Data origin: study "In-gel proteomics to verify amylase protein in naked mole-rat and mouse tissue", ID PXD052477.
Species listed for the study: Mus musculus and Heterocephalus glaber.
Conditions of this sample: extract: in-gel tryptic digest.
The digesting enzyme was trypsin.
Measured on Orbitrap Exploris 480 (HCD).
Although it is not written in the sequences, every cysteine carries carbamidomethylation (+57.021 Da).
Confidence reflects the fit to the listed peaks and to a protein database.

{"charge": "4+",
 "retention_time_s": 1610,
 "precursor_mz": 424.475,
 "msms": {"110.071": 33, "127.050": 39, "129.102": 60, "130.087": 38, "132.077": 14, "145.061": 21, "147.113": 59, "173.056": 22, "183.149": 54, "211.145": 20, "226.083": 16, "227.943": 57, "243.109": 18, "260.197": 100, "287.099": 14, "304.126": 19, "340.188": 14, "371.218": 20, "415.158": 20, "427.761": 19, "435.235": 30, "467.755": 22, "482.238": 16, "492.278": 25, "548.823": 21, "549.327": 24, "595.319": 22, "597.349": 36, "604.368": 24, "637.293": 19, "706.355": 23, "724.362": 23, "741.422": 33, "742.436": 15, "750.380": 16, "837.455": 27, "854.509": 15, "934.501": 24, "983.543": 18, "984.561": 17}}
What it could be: {"GDNQSPIELHTKDIK": "near certain"}
Modified residues: none
Explained intensity: 64%
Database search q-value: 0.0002
Residues the ladder does not order: G1-D2, T11-D13
Identified fragments: 260.197 = y(2); 129.102 = y(1)-H2O; 147.113 = y(1); 183.149 = int(PI-CO); 130.087 = y(1)-NH3; 597.349 = y(10)++; 741.422 = y(6); 110.071 = immonium H; 492.278 = y(8)++; 604.368 = y(5); 549.327 = y(9)++ 13C; 173.056 = b(2); 548.823 = y(9)++; 145.061 = a(2); 371.218 = y(6)++; 415.158 = b(4); 211.145 = int(PI); 427.761 = y(7)++; 243.109 = int(NQ); 482.238 = int(HTKD); 854.509 = y(7); 287.099 = b(3); 340.188 = int(PIE)